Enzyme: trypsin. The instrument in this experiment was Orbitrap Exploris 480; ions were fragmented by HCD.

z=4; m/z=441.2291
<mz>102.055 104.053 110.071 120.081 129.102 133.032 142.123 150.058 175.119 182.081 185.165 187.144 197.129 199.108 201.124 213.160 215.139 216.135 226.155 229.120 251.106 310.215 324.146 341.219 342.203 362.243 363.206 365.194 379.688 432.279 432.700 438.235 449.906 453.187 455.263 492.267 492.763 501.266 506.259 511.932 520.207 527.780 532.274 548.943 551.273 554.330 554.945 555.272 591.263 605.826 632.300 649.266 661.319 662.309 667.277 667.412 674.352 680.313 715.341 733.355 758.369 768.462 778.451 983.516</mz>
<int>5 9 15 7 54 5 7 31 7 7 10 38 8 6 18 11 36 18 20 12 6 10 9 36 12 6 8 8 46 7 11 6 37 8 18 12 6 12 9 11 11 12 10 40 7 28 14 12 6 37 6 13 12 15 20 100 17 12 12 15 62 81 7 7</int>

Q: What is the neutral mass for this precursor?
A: 1760.887 Da = 4 × (m/z − 1.00728).

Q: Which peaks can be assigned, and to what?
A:
175.119	y1
532.274	y4
661.319	y5
758.369	y6
379.688	y6^2
983.516	y8
492.267	y8^2
527.780	y9^2
605.826	y11^2
674.352	y12^2
449.906	y12^3
511.932	y13^3
554.945	y14^3
229.120	b2
591.263	b5-18
201.124	a2
365.194	HGVA internal
453.187	EWH internal
102.055	E immonium
110.071	H immonium

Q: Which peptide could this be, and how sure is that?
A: VEWHGVAPKPEEVER, 0.99